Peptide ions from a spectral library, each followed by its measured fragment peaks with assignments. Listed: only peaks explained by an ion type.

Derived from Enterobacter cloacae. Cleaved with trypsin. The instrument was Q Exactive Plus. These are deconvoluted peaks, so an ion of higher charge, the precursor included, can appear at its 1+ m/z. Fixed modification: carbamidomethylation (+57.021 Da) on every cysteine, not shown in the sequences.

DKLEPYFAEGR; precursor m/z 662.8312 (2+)
120.081	5	F immonium
136.076	3	Y immonium
175.120	3	y1
226.119	14	b2-H2O
232.141	6	y2
243.134	2	int. LE
244.130	11	b2
329.221	2	a3
339.204	13	b3-H2O
357.215	11	b3
371.232	2	int. KLE
432.222	3	y4
458.265	2	a4
468.244	4	b4-H2O
486.258	12	b4
579.291	4	y5
742.354	3	y6
839.408	100	y7
950.438	6	y8-H2O
968.451	32	y8
1081.534	28	y9
1209.634	3	y10
Probability correct: 0.99

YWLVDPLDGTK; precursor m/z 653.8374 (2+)
129.103	14	y1-H2O
130.087	7	y1-NH3
136.076	79	Y immonium
147.113	15	y1
159.092	16	W immonium
305.183	17	y3
322.156	63	a2
326.172	9	int. DPL
350.151	70	b2
420.211	9	y4
463.238	10	b3
612.337	8	y6-H2O
630.349	100	y6
745.375	33	y7
844.444	41	y8
957.529	69	y9
Probability correct: 0.99

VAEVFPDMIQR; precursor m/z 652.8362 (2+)
102.056	5	E immonium
120.081	11	F immonium
143.118	15	a2
171.113	32	b2
175.119	10	y1
201.088	9	int. AE
201.124	8	int. EV-CO
229.119	7	int. EV
247.145	3	int. VF
272.160	4	a3
300.156	43	b3
371.230	6	a4
399.225	8	b4
447.225	6	int. AEVF
547.304	20	y4
662.331	5	y5
759.384	100	y6
906.452	61	y7
1005.522	19	y8
1134.563	10	y9
1205.595	5	y10
Probability correct: 0.99

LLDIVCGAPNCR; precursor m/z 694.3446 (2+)
133.043	3	C(cam) immonium
175.119	6	y1
185.165	2	int. IV-CO
199.181	24	a2
201.124	10	int. LD-CO
213.160	3	int. IV
227.176	15	b2
229.119	9	int. LD
260.107	3	int. VC
289.097	2	int. CGA
328.187	8	int. DIV
342.203	69	b3
427.292	16	a4
441.271	11	int. LDIV
455.287	9	b4
526.363	2	a5
529.220	8	y4-NH3
546.246	37	y4
554.357	2	b5
617.284	8	y5
674.305	44	y6
817.307	4	y7-NH3
834.335	100	y7
933.403	73	y8
1046.486	13	y9
1161.516	37	y10
Probability correct: 0.99

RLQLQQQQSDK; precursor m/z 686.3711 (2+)
129.103	4	y1-H2O
130.086	2	y1-NH3
147.113	5	y1
262.141	3	y2
349.174	4	y3
370.206	2	int. QLQ
384.224	2	b6++
398.250	2	b3
460.201	1	y4-NH3
477.226	1	y4
483.289	1	int. LQLQ
511.332	3	b4
639.396	4	b5
767.460	3	b6
895.512	4	b7
1023.572	3	b8
1110.582	2	b9
1225.627	3	b10
1371.735	100	prec
Probability correct: 0.90
Other candidates: RIQLQQQQSDK - 0.05

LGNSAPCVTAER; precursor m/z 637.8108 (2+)
102.055	3	E immonium
171.113	5	b2
175.119	9	y1
201.125	4	int. VT
202.083	4	int. NS
285.157	3	b3
425.218	3	b5-H2O
426.200	2	b5-NH3
476.247	3	y4
575.317	3	y5
735.347	5	y6
815.374	2	y7-NH3
832.398	100	y7
903.435	12	y8
990.462	6	y9
Probability correct: 0.99